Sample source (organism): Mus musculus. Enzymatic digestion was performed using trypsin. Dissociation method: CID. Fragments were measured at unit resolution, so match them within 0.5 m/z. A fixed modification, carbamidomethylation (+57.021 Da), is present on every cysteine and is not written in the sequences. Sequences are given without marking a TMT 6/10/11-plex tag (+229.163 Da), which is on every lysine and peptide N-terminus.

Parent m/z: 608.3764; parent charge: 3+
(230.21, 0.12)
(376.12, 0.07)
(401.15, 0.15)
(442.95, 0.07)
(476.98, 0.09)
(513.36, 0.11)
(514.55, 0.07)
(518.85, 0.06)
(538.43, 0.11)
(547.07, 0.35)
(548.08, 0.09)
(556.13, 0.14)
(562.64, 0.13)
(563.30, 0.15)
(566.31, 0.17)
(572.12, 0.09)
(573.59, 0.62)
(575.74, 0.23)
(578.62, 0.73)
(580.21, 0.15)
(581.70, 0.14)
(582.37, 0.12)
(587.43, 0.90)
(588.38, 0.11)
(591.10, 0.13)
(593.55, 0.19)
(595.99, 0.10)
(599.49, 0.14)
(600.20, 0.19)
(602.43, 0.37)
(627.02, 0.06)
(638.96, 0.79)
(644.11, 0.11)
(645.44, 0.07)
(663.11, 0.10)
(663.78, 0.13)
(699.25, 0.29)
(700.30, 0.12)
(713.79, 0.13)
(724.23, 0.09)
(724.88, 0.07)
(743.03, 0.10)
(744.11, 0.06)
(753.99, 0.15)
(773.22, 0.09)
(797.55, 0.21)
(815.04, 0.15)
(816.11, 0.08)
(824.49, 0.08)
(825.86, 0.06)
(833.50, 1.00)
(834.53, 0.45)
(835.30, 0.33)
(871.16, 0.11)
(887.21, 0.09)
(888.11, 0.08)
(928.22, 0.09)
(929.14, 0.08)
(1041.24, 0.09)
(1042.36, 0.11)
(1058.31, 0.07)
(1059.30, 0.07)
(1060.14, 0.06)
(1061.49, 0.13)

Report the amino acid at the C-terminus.
Lysine (K).

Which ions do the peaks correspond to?
mz,ion
376.12,y(1)
476.98,y(6)^2
547.07,b(3)
548.08,b(3) M+1
562.64,b(8)^2
638.96,y(9)^2
644.11,b(4)
699.25,y(4)
700.30,y(4) M+1
724.23,b(11)^2
753.99,y(11)^2
871.16,b(6)

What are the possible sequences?
STEPVQPRPLLK (confidence 98%)

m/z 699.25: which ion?
You are looking at y(4) at m/z 699.25, which corresponds to the last 4 residues (PLLK), charge 1+.

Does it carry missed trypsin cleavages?
The peptide contains none.

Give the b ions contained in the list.
b3, b4, b6, b8 and b11.

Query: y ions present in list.
y1, y4, y6, y9 and y11.